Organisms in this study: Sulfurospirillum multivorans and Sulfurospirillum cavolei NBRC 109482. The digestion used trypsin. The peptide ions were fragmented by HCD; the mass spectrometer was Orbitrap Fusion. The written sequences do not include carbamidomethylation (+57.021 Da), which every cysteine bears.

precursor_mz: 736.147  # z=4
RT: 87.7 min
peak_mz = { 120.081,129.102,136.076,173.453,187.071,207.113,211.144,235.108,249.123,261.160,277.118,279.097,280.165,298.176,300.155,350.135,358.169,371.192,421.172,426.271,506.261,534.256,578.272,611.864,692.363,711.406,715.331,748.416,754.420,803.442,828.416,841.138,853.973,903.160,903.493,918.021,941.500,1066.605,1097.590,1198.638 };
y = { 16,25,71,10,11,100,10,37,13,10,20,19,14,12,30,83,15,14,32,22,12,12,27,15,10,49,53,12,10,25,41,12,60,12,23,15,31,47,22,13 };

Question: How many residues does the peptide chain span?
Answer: Its length is 27 residues.

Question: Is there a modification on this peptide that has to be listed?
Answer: Modifications to report: none.

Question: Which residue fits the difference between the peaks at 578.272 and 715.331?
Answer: The peaks are 137.059 apart, matching histidine (H) with residue mass 137.059.

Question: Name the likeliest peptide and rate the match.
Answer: AYDALFEPSLKPLINATGVILHTNMGR - 99%

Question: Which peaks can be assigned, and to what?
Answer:
ion	m/z
y5	578.27
y6	715.33
y6^2	358.17
y7	828.42
y8	941.50
y10	1097.59
y11	1198.64
y13^2	692.36
y16^2	853.97
y17^2	918.02
y20^2	1066.61
y20^3	711.41
y21^3	754.42
y22^3	803.44
y23^3	841.14
y25^3	903.16
b2	235.11
b3	350.14
b4	421.17
b5	534.26
a2	207.11
a5	506.26
int DA	187.07
int PL	211.14
int FE-CO	249.12
int LF	261.16
int FE	277.12
int YD	279.10
int PSL-H2O	280.17
int PSL	298.18
int DAL	300.16
int PSLK	426.27
immonium F	120.08
immonium Y	136.08
y25^3 isotope	903.49